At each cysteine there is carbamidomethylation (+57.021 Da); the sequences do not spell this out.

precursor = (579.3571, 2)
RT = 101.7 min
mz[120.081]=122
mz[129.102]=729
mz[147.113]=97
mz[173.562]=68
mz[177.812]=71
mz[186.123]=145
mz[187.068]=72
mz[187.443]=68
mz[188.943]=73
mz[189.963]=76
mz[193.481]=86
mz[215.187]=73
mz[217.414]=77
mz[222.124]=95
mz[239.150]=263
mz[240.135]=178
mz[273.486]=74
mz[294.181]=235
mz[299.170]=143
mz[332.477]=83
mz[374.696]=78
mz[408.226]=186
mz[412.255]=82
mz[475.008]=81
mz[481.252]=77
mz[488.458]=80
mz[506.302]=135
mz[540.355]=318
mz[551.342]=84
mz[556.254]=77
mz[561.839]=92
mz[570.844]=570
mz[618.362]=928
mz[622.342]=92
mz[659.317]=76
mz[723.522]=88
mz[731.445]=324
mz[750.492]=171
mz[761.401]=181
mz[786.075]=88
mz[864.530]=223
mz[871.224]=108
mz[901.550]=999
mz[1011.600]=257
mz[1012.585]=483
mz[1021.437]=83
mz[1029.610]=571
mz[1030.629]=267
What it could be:
- KQGLLPLNFK (prob. 99%)
Modifications: none
Theoretical neutral mass: 1156.6968 Da
Mass error: +2.4 ppm
Intensity explained: 73%
Backbone bonds with an ion: 7 of 9
Taxon: Saccharomyces cerevisiae
Observed mass: 1156.700 Da
Marked peaks: 120.081 -> Imm-F, 129.102 -> y1-H2O, 147.113 -> y1, 239.150 -> b2-H2O, 240.135 -> b2-NH3, 294.181 -> y2, 299.170 -> int QGL, 408.226 -> y3, 412.255 -> int QGLL, 506.302 -> b9++, 540.355 -> b5, 570.844 -> precursor-NH3++, 618.362 -> y5, 731.445 -> y6, 750.492 -> b7, 864.530 -> b8, 901.550 -> y8, 1011.600 -> b9, 1012.585 -> y9-NH3, 1029.610 -> y9

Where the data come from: Sampled organism(s): Saccharomyces cerevisiae. Mitoplast proteins acetone-precipitated, reduced, alkylated, trypsin-digested, oxidised with H2O2, C18 SPE; 5% kept for protein background, 95% enriched with anti-succinyllysine antibody resin; LC-MS/MS on LTQ Orbitrap Elite. The digesting enzyme was trypsin. Fragmentation by HCD; spectra measured on LTQ Orbitrap Elite.